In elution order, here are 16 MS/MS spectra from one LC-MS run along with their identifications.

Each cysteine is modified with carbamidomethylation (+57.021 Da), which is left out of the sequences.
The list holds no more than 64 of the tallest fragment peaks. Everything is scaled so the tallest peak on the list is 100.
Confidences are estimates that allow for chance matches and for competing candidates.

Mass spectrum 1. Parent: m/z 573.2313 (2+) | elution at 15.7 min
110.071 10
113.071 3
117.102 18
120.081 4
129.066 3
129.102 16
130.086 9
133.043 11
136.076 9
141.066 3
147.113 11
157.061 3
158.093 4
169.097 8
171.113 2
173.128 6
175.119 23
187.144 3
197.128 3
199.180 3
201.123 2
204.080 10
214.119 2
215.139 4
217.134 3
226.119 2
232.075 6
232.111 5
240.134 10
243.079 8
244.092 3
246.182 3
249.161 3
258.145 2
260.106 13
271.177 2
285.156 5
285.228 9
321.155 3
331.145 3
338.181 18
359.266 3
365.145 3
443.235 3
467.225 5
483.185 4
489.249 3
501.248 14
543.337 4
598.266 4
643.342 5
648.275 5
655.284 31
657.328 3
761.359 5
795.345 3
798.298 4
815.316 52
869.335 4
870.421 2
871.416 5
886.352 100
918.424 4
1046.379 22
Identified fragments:
175.119 y1 +R
338.181 y2 +Y
467.225 y3 +E
598.266 y4 +M
655.284 y5 +G
815.316 y6 +C
886.352 y7 +A
1046.379 y8 +C
260.106 b2 +VC
331.145 b3 +A
158.093 y1-NH3
321.155 y2-NH3
798.298 y6-NH3
869.335 y7-NH3
232.111 a2
204.080 int. CA-CO
232.075 int. CA
133.043 imm. C(cam)
136.076 imm. Y
Possible sequences:
1. VCACGMEYR (prob. 0.99)
Calculated monoisotopic mass: 1144.4464 Da
Precursor mass error: +1.5 ppm
Explained intensity: 59%
From protein: Low-density lipoprotein receptor-related protein 2 isoform X1 (LOC552358, A0A7M7MMM4)
Residues whose order the peaks leave open: none

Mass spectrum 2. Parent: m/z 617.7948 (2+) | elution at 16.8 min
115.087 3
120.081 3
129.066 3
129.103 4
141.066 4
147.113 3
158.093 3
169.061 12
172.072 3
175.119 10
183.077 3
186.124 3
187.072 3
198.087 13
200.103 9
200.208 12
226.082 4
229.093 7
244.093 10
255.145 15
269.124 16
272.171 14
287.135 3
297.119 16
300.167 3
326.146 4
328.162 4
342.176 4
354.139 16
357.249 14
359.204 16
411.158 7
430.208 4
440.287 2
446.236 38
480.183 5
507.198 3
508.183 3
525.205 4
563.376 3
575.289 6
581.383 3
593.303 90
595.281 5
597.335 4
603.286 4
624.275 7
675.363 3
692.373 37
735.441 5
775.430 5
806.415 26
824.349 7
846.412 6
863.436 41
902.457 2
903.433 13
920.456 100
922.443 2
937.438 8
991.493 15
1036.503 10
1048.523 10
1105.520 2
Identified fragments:
175.119 y1 +R
272.171 y2 +P
359.204 y3 +S
446.236 y4 +S
593.303 y5 +F
692.373 y6 +V
806.415 y7 +N
863.436 y8 +G
920.456 y9 +G
991.493 y10 +A
1048.523 y11 +G
187.072 b2 +EG
244.093 b3 +G
158.093 y1-NH3
255.145 y2-NH3
342.176 y3-NH3
575.289 y5-H2O
846.412 y8-NH3
903.433 y9-NH3
169.061 b2-H2O
226.082 b3-H2O
297.119 b4-H2O
354.139 b5-H2O
411.158 b6-H2O
525.205 b7-H2O
624.275 b8-H2O
129.066 int. GA
172.072 int. GN
229.093 int. GGN
328.162 int. GGNV
120.081 imm. F
Possible sequences:
1. EGGAGGNVFSSPR (prob. 0.99)
Calculated monoisotopic mass: 1233.5738 Da
Precursor mass error: +1.0 ppm
Explained intensity: 76%
From protein: DnaJ homolog subfamily A member 1 (724368, A0A7M7IFI5)
Residues whose order the peaks leave open: E1-G2

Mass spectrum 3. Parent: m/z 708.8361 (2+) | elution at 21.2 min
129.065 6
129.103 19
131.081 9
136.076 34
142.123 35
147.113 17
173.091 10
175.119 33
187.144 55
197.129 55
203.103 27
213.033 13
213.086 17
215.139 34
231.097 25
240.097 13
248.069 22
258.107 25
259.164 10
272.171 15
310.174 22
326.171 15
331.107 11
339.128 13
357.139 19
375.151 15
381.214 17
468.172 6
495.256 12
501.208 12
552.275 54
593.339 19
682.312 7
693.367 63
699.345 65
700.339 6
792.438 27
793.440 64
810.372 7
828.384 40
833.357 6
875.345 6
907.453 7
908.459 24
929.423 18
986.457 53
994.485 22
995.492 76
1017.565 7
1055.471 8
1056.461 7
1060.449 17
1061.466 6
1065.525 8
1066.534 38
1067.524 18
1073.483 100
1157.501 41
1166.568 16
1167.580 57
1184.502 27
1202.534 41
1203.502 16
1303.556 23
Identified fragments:
147.113 y1 +K
310.174 y2 +Y
381.214 y3 +A
495.256 y4 +N
552.275 y5 +G
699.345 y6 +F
828.384 y7 +E
929.423 y8 +T
986.457 y9 +G
1073.483 y10 +S
1202.534 y11 +E
1303.556 y12 +T
215.139 b2 +IT
129.103 y1-H2O
682.312 y6-NH3
810.372 y7-H2O
1055.471 y10-H2O
1056.461 y10-NH3
1184.502 y11-H2O
197.129 b2-H2O
326.171 b3-H2O
187.144 a2
203.103 int. TE-CO
213.086 int. TE-H2O
231.097 int. TE
375.151 int. TESG
136.076 imm. Y
Possible sequences:
1. ITESGTEFGNAYK (prob. 0.99)
Calculated monoisotopic mass: 1415.6569 Da
Precursor mass error: +0.5 ppm
Explained intensity: 51%
From protein: Apolipophorins (LOC408961, A0A7M7SQ18)
Residues whose order the peaks leave open: none

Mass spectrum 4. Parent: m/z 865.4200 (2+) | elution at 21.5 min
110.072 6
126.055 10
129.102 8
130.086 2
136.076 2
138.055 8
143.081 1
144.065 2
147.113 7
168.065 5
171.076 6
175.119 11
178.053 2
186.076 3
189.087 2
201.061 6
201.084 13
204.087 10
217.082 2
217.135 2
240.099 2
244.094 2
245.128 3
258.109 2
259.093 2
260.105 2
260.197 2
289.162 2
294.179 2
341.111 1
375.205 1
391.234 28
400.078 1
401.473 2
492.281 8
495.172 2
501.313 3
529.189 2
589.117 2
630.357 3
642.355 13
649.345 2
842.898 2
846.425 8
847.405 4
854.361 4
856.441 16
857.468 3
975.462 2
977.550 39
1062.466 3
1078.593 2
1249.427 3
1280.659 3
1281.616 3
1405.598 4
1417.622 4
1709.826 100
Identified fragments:
175.119 y1 +R
289.162 y2 +N
501.313 y4 +VI
630.357 y5 +E
977.550 y8 +PHL
1078.593 y9 +T
1280.659 y11 +DS
189.087 b2 +ST
171.076 b2-H2O
258.109 b3-H2O
110.072 imm. H
Possible sequences:
1. STSSSDSTPHLEVINR (prob. 0.99)
Calculated monoisotopic mass: 1728.8279 Da
Precursor mass error: -1.4 ppm
Explained intensity: 20%
From protein: Uncharacterized protein LOC409465 (LOC409465, A0A7M7MNW1)
Residues whose order the peaks leave open: S1-T2, D6-S7, P9-L11, V13-I14

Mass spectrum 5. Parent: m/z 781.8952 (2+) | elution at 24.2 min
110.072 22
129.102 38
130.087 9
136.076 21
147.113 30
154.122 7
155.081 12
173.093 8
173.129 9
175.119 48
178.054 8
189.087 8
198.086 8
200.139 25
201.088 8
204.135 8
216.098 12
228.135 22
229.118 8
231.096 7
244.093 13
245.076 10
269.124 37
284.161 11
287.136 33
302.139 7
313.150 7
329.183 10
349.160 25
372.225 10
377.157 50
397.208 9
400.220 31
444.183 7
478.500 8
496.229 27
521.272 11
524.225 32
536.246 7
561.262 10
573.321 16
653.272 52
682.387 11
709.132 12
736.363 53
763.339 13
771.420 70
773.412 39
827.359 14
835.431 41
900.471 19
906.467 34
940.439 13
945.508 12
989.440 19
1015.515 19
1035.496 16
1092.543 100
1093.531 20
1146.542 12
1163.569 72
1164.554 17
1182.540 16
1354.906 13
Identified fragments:
147.113 y1 +K
521.272 y4 +CTI
736.363 y6 +NT
835.431 y7 +V
906.467 y8 +A
1035.496 y9 +E
1092.543 y10 +G
1163.569 y11 +A
173.093 b2 +AT
287.136 b3 +N
400.220 b4 +L
129.102 y1-H2O
130.087 y1-NH3
1146.542 y11-NH3
155.081 b2-H2O
269.124 b3-H2O
372.225 a4
329.183 int. TNL
Possible sequences:
1. ATNLAGEAVNTCTIK (prob. 0.99)
Calculated monoisotopic mass: 1561.7770 Da
Precursor mass error: -0.7 ppm
Explained intensity: 40%
From protein: Titin (LOC551259, A0A7M7ML53)
Residues whose order the peaks leave open: A1-T2, N10-T11, C12-I14

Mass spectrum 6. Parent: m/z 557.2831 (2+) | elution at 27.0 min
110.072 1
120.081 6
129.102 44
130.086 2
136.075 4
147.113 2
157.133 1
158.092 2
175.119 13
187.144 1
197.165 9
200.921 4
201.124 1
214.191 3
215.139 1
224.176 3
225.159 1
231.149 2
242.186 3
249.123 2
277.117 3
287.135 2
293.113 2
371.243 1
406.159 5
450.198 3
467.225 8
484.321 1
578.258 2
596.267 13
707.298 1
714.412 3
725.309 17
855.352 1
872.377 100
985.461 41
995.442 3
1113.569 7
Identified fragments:
175.119 y1 +R
467.225 y3 +YE
596.267 y4 +E
725.309 y5 +E
872.377 y6 +F
985.461 y7 +I
242.186 b2 +KI
158.092 y1-NH3
287.135 y2-NH3
450.198 y3-NH3
578.258 y4-H2O
707.298 y5-H2O
855.352 y6-NH3
224.176 b2-H2O
225.159 b2-NH3
371.243 b3-H2O
214.191 a2
249.123 int. FE-CO
277.117 int. FE
293.113 int. EY
406.159 int. FEE
120.081 imm. F
136.075 imm. Y
Possible sequences:
1. KIFEEYER (prob. 0.99)
Calculated monoisotopic mass: 1112.5502 Da
Precursor mass error: +1.3 ppm
Explained intensity: 73%
From protein: Annexin (LOC409533, A0A7M7TFN0)
Residues whose order the peaks leave open: Y6-E7

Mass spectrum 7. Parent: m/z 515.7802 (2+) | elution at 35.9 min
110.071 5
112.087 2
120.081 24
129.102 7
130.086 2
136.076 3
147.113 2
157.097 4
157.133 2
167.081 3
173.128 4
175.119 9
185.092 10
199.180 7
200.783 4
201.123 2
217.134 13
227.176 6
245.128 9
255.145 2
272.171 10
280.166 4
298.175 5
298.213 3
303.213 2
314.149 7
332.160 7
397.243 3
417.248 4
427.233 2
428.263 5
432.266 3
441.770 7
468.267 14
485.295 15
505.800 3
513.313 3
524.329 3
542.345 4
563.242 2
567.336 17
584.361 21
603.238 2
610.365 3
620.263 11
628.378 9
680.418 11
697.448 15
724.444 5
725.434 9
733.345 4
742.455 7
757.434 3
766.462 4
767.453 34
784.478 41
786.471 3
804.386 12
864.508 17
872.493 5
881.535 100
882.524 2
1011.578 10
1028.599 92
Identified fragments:
175.119 y1 +R
563.242 y4 +PMC
620.263 y5 +G
733.345 y6 +I
804.386 y7 +A
227.176 b2 +LL
298.213 b3 +A
603.238 y5-NH3
199.180 a2
112.087 imm. R-NH3
Possible sequences:
1. LLAIGPMCR (prob. 0.90)
Calculated monoisotopic mass: 1029.5463 Da
Precursor mass error: -0.5 ppm
Explained intensity: 9%
From protein: Fatty-acid amide hydrolase 2-B (LOC408742, A0A7M7R2S6)
Residues whose order the peaks leave open: P6-C8

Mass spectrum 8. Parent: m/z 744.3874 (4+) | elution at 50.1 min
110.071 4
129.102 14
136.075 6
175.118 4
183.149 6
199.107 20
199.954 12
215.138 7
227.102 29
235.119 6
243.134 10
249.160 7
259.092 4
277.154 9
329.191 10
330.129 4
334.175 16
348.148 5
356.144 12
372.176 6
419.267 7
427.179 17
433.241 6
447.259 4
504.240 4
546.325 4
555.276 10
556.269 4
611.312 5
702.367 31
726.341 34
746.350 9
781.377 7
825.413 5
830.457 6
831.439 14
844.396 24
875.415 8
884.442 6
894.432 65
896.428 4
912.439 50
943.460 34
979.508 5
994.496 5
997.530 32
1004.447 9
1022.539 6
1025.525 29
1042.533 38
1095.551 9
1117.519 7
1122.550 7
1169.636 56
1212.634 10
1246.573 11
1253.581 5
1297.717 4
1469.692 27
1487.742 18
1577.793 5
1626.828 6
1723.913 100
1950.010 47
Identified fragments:
702.367 y6
830.457 y7 +K
1169.636 y10 +PEI
1297.717 y11 +K
1626.828 y14 +EEA
1723.913 y15 +P
1950.010 y17 +PE
611.312 b5
726.341 b6 +D
825.413 b7 +V
912.439 b8 +S
1025.525 b9 +I
943.460 b25(3+)
129.102 y1-H2O
894.432 b8-H2O
884.442 a8
997.530 a9
199.107 int. PE-CO
215.138 int. EI-CO
227.102 int. PE
243.134 int. EI
259.092 int. EE
330.129 int. EEA
356.144 int. EPE
372.176 int. EIE
427.179 int. PEEA
555.276 int. PEEAK
Possible sequences:
1. ERPVEDVSIPEPEEAKPEIKPSEIEK (prob. 0.90)
Calculated monoisotopic mass: 2973.5183 Da
Precursor mass error: +0.7 ppm
Explained intensity: 65%
From protein: Microtubule-associated protein futsch (LOC725131, A0A7M7SP15)
Residues whose order the peaks leave open: E1-E5, P10-E11, E13-A15, P17-I19, P21-E25

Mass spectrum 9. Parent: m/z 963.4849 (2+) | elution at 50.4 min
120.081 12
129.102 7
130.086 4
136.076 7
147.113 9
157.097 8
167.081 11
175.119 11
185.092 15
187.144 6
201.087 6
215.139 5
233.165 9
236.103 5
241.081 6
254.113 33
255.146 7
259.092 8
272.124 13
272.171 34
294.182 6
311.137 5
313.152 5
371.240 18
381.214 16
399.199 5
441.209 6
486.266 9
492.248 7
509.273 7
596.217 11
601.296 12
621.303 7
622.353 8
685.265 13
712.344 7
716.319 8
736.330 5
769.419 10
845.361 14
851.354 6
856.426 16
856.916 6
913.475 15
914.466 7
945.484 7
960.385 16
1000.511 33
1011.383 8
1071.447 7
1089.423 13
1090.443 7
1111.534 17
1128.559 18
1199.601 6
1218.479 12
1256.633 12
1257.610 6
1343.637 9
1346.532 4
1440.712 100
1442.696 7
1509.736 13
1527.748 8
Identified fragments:
147.113 y1 +K
294.182 y2 +F
381.214 y3 +S
509.273 y4 +Q
622.353 y5 +L
769.419 y6 +F
913.475 y8 +GS
1000.511 y9 +S
1128.559 y10 +Q
1199.601 y11 +A
1256.633 y12 +G
1343.637 y13 +S
1440.712 y14 +P
1527.748 y15 +S
856.426 y17(2+) +PS
215.139 b2 +LT
129.102 y1-H2O
130.086 y1-NH3
492.248 y4-NH3
1111.534 y10-NH3
712.344 y14-NH3(2+)
1509.736 y15-H2O
187.144 a2
157.097 int. PS-CO
167.081 int. PS-H2O
185.092 int. PS
254.113 int. PSS-H2O
272.124 int. PSS
313.152 int. PSGA
441.209 int. PSGAQ
120.081 imm. F
Possible sequences:
1. LTPSSPSGAQSGSFLQSFK (prob. 0.99)
Calculated monoisotopic mass: 1924.9531 Da
Precursor mass error: +1.1 ppm
Explained intensity: 59%
From protein: Tubulin polymerization-promoting protein homolog (LOC411570, A0A7M7GP60)
Residues whose order the peaks leave open: L1-T2, P3-S4, G12-S13

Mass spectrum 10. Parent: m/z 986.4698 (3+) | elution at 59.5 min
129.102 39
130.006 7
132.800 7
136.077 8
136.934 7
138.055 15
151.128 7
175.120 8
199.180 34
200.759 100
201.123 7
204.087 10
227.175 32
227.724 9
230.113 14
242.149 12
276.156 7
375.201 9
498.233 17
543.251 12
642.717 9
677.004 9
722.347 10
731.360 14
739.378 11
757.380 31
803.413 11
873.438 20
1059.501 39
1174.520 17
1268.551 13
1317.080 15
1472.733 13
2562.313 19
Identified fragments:
175.120 y1 +R
375.201 y3 +AE
731.360 y6 +IQD
873.438 y8 +AA
1059.501 y10 +GE
1174.520 y11 +D
227.175 b2 +LL
1472.733 b13
199.180 a2
Possible sequences:
1. LLVSLSCANRDENPDVDGEAAIQDAER (prob. 0.90)
Calculated monoisotopic mass: 2956.3832 Da
Precursor mass error: +1.5 ppm
Explained intensity: 32%
From protein: Annexin (LOC409533, A0A7M7TFN0)
Residues whose order the peaks leave open: V3-N13, P14-V16, G18-E19, I22-D24, A25-E26

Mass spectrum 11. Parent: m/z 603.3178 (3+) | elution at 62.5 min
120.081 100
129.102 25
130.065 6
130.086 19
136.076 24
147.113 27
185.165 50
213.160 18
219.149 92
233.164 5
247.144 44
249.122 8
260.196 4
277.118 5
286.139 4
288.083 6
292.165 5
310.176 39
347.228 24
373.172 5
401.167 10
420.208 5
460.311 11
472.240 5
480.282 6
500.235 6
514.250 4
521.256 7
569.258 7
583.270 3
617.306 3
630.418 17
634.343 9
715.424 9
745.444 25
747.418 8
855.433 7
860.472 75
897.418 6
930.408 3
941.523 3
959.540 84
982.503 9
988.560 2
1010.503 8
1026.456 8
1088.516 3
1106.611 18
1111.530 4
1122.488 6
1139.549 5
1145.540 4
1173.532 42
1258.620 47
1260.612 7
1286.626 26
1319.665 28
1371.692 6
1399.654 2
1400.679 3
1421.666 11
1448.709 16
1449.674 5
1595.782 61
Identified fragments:
147.113 y1 +K
310.176 y2 +Y
480.282 y4 +GI
1319.665 y11
1448.709 y12 +E
1595.782 y13 +F
213.160 b2 +VL
129.102 y1-H2O
130.086 y1-NH3
292.165 y2-H2O
185.165 a2
120.081 imm. F
136.076 imm. Y
Possible sequences:
1. VLFESPRPESWGIYK (prob. 0.90)
Calculated monoisotopic mass: 1806.9305 Da
Precursor mass error: +0.6 ppm
Explained intensity: 36%
From protein: Laminin subunit gamma-1 (LOC409474, A0A7M7MQZ9)
Residues whose order the peaks leave open: V1-L2, S5-W11, G12-I13
Apparently also in the isolation window: VFVDDGLISLK, charge 2, m/z 603.34; its peaks: b2 247.144, y2 260.196, y3 347.228, y4 460.311, y6 630.418, y7 745.444, y8 860.472, y9 959.540, y10 1106.611

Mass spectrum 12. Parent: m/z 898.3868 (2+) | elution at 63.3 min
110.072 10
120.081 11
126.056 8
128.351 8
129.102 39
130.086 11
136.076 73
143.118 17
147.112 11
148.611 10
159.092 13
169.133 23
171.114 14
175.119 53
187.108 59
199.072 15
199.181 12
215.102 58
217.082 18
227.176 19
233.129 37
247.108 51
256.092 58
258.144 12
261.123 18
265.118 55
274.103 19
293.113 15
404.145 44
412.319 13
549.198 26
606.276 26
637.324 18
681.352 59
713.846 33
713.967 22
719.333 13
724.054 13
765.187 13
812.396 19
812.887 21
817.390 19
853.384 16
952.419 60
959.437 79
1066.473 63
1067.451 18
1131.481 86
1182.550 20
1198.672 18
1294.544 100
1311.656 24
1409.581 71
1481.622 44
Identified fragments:
175.119 y1 +R
681.352 y5
959.437 y7 +YD
1131.481 y9 +GD
1294.544 y10 +Y
1409.581 y11 +D
217.082 b2 +DT
274.103 b3 +G
199.072 b2-H2O
256.092 b3-H2O
136.076 imm. Y
Possible sequences:
1. DTGLDYGDYDELYTR (prob. 0.99)
Calculated monoisotopic mass: 1794.7584 Da
Precursor mass error: +0.3 ppm
Explained intensity: 38%
From protein: LOW QUALITY PROTEIN: nidogen-2 (LOC408797, A0A7M7L2C4)
Residues whose order the peaks leave open: D1-T2, G7-D8, Y9-D10, E11-T14

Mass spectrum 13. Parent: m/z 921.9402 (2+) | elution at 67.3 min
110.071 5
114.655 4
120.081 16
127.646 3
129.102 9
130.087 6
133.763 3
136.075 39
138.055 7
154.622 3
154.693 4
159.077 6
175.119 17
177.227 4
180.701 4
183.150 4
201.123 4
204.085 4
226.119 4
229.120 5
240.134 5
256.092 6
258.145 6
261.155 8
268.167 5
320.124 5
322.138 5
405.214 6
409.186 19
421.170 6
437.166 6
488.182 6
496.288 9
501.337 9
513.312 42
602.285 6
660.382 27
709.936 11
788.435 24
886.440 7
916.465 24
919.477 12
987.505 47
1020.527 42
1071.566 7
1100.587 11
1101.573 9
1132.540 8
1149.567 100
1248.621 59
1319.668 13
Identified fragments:
175.119 y1 +R
513.312 y4 +PQI
660.382 y5 +F
788.435 y6 +Q
919.477 y7 +M
1020.527 y8 +T
1149.567 y9 +E
1248.621 y10 +V
1319.668 y11 +A
159.077 b2 +SA
322.138 b3 +Y
437.166 b4 +D
496.288 y4-NH3
1132.540 y9-NH3
201.123 int. VE-CO
226.119 int. PQ
229.120 int. VE
240.134 int. SAV-H2O
258.145 int. SAV
120.081 imm. F
136.075 imm. Y
Possible sequences:
1. SAYDSAVETMQFPQIR (prob. 0.99)
Calculated monoisotopic mass: 1841.8618 Da
Precursor mass error: +2.2 ppm
Explained intensity: 64%
From protein: ATP-citrate synthase (550686, A0A7M7GSA8)
Residues whose order the peaks leave open: S1-A2, P13-I15

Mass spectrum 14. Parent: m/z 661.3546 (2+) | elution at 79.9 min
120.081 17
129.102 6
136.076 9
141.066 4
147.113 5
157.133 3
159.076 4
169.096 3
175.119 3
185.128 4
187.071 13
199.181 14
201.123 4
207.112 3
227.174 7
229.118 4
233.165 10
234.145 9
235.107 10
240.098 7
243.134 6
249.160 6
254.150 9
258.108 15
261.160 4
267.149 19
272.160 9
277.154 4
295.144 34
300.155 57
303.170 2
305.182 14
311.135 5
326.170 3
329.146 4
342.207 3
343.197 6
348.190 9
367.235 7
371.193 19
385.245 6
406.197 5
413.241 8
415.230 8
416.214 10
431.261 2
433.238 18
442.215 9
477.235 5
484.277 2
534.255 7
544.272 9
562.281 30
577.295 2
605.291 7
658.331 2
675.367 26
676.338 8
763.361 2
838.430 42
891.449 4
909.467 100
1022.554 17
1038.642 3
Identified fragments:
147.113 y1 +K
234.145 y2 +S
305.182 y3 +A
433.238 y4 +Q
562.281 y5 +E
675.367 y6 +I
838.430 y7 +Y
909.467 y8 +A
1022.554 y9 +I
187.071 b2 +AD
300.155 b3 +L
413.241 b4 +I
484.277 b5 +A
129.102 y1-H2O
415.230 y4-H2O
416.214 y4-NH3
544.272 y5-H2O
891.449 y8-H2O
159.076 a2
272.160 a3
385.245 a4
157.133 int. IA-CO
185.128 int. IA
199.181 int. LI-CO
201.123 int. DL-CO
207.112 int. AY-CO
227.174 int. LI
229.118 int. DL
235.107 int. AY
240.098 int. EQ-H2O
243.134 int. IE
249.160 int. YI-CO
258.108 int. EQ
277.154 int. YI
311.135 int. EQA-H2O
329.146 int. EQA
348.190 int. IAY
371.193 int. IEQ
406.197 int. YIE
477.235 int. AYIE
534.255 int. YIEQ
136.076 imm. Y
Possible sequences:
1. ADLIAYIEQASK (prob. 0.99)
Calculated monoisotopic mass: 1320.6925 Da
Precursor mass error: +1.6 ppm
Explained intensity: 78%
From protein: Cytochrome c (cytC, P00038)
Residues whose order the peaks leave open: A1-D2

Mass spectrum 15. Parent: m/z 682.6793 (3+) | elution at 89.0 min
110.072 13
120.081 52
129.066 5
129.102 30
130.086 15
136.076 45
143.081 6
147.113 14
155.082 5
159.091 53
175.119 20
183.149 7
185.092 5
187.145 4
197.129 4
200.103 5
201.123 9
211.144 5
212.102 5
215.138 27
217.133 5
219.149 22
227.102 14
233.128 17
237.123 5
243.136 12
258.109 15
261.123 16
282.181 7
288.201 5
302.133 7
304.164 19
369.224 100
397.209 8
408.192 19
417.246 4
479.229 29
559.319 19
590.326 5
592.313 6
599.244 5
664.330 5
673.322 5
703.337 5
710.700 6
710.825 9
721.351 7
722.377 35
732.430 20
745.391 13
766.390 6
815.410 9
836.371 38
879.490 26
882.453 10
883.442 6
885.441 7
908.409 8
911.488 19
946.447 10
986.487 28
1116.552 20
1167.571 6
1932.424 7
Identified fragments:
147.113 y1 +K
559.319 y5
722.377 y6 +Y
885.441 y7 +Y
986.487 y8 +T
243.136 b2 +EL
721.351 b6
129.102 y1-H2O
130.086 y1-NH3
703.337 b6-H2O
215.138 a2
282.181 int. ALP
408.192 int. PYF
479.229 int. PYFA
592.313 int. PYFAL
120.081 imm. F
136.076 imm. Y
Possible sequences:
1. ELPYFALPETYYGNQLK (prob. 0.90)
Calculated monoisotopic mass: 2045.0146 Da
Precursor mass error: +0.7 ppm
Explained intensity: 37%
From protein: Basement membrane-specific heparan sulfate proteoglycan core protein isoform X32 (LOC409722, A0A7M7MMJ1)
Residues whose order the peaks leave open: E1-L2, P3-A6, L7-E9, G13-L16

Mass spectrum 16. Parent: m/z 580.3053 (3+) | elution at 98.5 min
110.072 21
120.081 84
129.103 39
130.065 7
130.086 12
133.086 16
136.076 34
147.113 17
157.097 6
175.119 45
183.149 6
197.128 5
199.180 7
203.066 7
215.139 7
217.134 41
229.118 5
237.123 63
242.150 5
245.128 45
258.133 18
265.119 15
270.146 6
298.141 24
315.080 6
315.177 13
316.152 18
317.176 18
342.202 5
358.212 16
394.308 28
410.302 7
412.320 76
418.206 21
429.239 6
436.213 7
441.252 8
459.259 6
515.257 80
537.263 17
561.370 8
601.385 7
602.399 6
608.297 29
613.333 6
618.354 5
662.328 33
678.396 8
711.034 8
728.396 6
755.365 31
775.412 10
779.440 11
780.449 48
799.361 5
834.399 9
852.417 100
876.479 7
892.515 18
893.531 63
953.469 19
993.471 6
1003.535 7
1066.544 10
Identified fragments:
175.119 y1 +R
436.213 y4 +SSS
537.263 y5 +T
608.297 y6 +A
755.365 y7 +F
852.417 y8 +P
953.469 y9 +T
1066.544 y10 +L
203.066 b2 +DS
316.152 b3 +I
429.239 b4 +I
245.128 y2-NH3
418.206 y4-H2O
834.399 y8-H2O
298.141 b3-H2O
358.212 int. IPF
459.259 int. PFLT
120.081 imm. F
Possible sequences:
1. DSIIPFLTPFATSSSR (prob. 0.99)
Calculated monoisotopic mass: 1737.8938 Da
Precursor mass error: +0.2 ppm
Explained intensity: 37%
From protein: Solute carrier family 12 member 7 isoform X1 (LOC411113, A0A7M7H2N9)
Residues whose order the peaks leave open: D1-S2, P5-F6

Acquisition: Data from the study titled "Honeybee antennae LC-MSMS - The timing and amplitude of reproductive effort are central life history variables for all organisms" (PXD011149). This sample is of Apis mellifera origin. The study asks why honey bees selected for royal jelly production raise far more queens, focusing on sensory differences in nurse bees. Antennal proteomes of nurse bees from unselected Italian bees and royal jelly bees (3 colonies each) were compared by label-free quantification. Cleaved with trypsin. The instrument used was Q Exactive.